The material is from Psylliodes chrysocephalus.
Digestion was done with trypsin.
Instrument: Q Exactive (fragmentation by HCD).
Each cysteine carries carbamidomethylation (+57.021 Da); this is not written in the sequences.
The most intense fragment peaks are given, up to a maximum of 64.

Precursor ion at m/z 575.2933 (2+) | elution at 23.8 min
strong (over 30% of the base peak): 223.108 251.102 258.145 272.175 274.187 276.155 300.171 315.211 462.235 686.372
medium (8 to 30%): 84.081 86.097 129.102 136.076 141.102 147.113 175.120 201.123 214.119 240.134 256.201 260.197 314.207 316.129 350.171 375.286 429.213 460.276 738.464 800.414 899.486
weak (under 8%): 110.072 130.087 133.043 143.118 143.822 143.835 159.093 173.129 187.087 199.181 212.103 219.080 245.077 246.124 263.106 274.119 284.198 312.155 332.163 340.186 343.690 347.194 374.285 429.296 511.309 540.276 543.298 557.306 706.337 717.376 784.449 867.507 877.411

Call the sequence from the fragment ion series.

The 2+ precursor ion, m/z 575.2933, has neutral mass 1148.572 Da.

y ions read from the C-terminal end; the starting point is water plus a proton (19.018):
y1 147.113: +128.095 = K
y2 276.155: +129.042 = E
y3 347.194: +71.039 = A
y4 460.276: +113.082 = L/I
y6 686.372: +226.096 = a gap consistent with E + P
y7 800.414: +114.042 = N
y8 899.486: +99.072 = V
Delta mass, final y ion to intact peptide (MH+): 250.09 = a gap consistent with S + Y

b ladder, read from the N-terminal end, beginning with a proton (1.007):
b2 251.102: +250.095 = a gap consistent with S + Y
b3 350.171: +99.069 = V

Putting the steps together: [250.095 Da]VN[226.096 Da]LAEK. This is not a full sequence. L is written for L/I.

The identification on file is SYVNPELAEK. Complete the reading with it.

250.095 = SY (calculated 250.095)
226.096 = PE (calculated 226.095)
Whole peptide: calculated 1148.571 Da, measured 1148.572.

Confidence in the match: very high
Assignments: 84.081 -> immonium K-17 | 86.097 -> immonium L/I | 129.102 -> y1-18 | 130.087 -> y1-17 | 136.076 -> immonium Y | 147.113 -> y1 | 212.103 -> int. NP | 214.119 -> int. VN | 223.108 -> a2 | 251.102 -> b2 | 258.145 -> y2-18 | 276.155 -> y2 | 332.163 -> b3-18 | 340.186 -> int. PEL | 343.690 -> y6^2+ | 347.194 -> y3 | 350.171 -> b3 | 460.276 -> y4 | 686.372 -> y6 | 800.414 -> y7 | 899.486 -> y8